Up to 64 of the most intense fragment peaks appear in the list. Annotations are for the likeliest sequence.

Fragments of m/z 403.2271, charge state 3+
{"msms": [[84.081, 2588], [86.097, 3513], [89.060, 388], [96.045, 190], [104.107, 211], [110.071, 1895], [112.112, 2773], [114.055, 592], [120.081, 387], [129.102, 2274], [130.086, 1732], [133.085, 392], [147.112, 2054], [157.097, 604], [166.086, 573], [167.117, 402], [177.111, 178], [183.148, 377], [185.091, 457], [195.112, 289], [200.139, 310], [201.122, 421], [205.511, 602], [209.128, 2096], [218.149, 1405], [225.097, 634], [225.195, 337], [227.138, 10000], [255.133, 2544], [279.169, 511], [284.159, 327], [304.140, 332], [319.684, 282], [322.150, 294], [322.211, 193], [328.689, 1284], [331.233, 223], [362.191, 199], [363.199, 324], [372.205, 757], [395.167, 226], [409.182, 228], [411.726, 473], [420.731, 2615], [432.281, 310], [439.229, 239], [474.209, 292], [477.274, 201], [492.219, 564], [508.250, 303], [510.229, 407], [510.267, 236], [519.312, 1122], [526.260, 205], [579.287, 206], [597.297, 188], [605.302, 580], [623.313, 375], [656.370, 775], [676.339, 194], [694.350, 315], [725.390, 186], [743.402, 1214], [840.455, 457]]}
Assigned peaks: 147.112 y1 +K, 218.149 y2 +A, 331.233 y3 +I, 432.281 y4 +T, 519.312 y5 +S, 656.370 y6 +H, 328.689 y6^2, 743.402 y7 +S, 372.205 y7^2, 840.455 y8 +P, 420.731 y8^2, 477.274 y9^2 +L, 255.133 b2 +(+26)-DL, 129.102 y1-H2O, 130.086 y1-NH3, 200.139 y2-H2O, 201.122 y2-NH3, 319.684 y6-H2O^2, 725.390 y7-H2O, 363.199 y7-H2O^2, 411.726 y8-H2O^2, 114.055 a1, 227.138 a2, 157.097 PS-CO internal, 185.091 PS internal, 225.097 SH internal, 304.140 PSH-H2O internal, 322.150 PSH internal, 409.182 PSHS internal, 439.229 HSTI internal, 510.229 PSHST internal, 623.313 PSHSTI internal, 84.081 immonium K-NH3, 86.097 immonium L/I, 110.071 immonium H
Best match: (+26)-DLLPSHSTIAK
Estimated probability: 85%
Calculated mass: 1206.6608 Da | Precursor error: -1.1 ppm | Explained intensity: 76% | Bond coverage: 9 of 10 | Organism: Mus musculus | Order taken from the database: D1-L2

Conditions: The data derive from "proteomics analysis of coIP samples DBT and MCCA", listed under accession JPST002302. The sample material stems from Mus musculus. Experimental condition: treatment: anti-MCCA antibody pull-down. Digested with trypsin. How were the spectra acquired? On Q Exactive, using HCD.